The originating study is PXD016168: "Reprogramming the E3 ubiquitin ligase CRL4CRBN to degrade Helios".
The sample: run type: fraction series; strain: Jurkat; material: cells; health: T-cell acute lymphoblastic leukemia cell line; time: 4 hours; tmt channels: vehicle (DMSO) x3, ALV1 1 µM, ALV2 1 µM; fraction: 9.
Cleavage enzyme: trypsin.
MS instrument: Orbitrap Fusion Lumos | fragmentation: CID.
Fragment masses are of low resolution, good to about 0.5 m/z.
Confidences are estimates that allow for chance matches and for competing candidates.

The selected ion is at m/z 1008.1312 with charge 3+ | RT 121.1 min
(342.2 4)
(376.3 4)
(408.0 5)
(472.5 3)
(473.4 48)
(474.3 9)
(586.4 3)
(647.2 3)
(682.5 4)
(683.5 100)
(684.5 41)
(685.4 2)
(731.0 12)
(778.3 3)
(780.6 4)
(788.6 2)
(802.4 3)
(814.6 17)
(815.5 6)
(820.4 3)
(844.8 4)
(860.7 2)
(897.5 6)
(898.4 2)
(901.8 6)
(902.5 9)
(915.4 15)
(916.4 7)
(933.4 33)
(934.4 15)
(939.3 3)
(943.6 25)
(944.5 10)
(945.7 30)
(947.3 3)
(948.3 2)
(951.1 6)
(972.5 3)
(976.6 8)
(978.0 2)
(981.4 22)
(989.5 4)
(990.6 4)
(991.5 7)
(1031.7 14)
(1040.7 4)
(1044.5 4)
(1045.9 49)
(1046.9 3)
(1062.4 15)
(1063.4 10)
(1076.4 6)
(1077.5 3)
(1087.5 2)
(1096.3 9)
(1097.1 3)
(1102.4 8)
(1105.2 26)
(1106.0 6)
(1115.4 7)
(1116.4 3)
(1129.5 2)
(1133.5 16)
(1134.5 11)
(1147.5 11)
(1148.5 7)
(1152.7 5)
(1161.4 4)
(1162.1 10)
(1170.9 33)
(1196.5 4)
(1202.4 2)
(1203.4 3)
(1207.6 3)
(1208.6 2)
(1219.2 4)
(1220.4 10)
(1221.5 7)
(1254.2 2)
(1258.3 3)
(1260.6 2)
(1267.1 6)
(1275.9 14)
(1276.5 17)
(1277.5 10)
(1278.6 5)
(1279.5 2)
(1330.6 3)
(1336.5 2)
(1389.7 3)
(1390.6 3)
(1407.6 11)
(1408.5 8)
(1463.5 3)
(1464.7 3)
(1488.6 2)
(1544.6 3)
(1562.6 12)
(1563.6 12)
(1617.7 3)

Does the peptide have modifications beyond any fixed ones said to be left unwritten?
Yes. Modification list: a TMT 6/10/11-plex tag on K25.

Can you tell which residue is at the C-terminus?
Lysine, symbol K.

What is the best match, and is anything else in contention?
{"EEEEDSTIEASDQVSDDTVEMPLPK(tmt)": "99%"}

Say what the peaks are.
y1 at 376.3; y2 at 473.4; y2 isotope at 474.3; y3 at 586.4; y4 at 683.5; y4 isotope at 684.5; y11 2+ at 731.0; y12 2+ at 780.6; b7-H2O at 802.4; y5 at 814.6; y5 isotope at 815.5; b7 at 820.4; b8-H2O at 915.4; b8-H2O isotope at 916.4; b8 at 933.4; b8 isotope at 934.4; y6 at 943.6; y6 isotope at 944.5; y15 2+ at 945.7; y16 2+ at 981.4; b19-H2O 2+ at 1031.7; b9-H2O at 1044.5; y17 2+ at 1045.9; b9 at 1062.4; b9 isotope at 1063.4; y18 2+ at 1102.4; b20 2+ at 1105.2; b10-H2O at 1115.4; b10-H2O isotope at 1116.4; b10 at 1133.5; b10 isotope at 1134.5; y19 2+ at 1152.7; b21 2+ at 1170.9; b11 at 1220.4; b11 isotope at 1221.5; b23 2+ at 1275.9; b13 at 1463.5; b14-H2O at 1544.6; b14 at 1562.6; b14 isotope at 1563.6